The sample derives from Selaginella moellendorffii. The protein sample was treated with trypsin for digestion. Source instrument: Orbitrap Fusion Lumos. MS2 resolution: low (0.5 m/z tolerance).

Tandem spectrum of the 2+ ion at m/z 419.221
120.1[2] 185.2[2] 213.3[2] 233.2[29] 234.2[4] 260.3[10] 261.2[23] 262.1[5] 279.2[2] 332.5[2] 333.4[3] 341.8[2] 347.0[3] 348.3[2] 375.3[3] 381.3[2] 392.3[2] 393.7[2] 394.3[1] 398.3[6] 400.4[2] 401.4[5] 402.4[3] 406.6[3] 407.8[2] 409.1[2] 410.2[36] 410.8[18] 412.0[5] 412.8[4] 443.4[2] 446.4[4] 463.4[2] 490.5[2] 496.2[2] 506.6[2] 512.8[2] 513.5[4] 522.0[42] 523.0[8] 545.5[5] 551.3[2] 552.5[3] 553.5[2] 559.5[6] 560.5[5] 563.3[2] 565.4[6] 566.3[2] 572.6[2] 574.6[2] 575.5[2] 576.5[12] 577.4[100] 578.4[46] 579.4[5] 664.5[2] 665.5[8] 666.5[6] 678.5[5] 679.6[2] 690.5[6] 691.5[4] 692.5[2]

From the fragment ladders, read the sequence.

The precursor appears at m/z 419.221 with charge 2+; its neutral mass is 836.427 Da.

y series (read from the C-terminus; start 19.018, water plus a proton):
y2 260.3: +241.3 = a gap that could be K/Q + L/I
y3 375.3: +115.0 = D
y4 490.5: +115.2 = D
y5 577.4: +86.9 = S
y6 690.5: +113.1 = L/I
The gap from the last y ion to the whole peptide (MH+) is 146.9, which corresponds to F

Sequence with mass gaps: FLSDD[241.3 Da]. Leu and Ile weigh the same, so both are written L.

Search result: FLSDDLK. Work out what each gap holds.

The gap of 241.3 is LK, calculated 241.179.
Peptide mass: 836.428 Da (calculated).

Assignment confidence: confident, 98%
Fragment matches:
- a2, 233.2
- y2, 260.3
- b2, 261.2
- y3, 375.3
- precursor-H2O^2+, 410.2
- y4, 490.5
- y5, 577.4
- y6, 690.5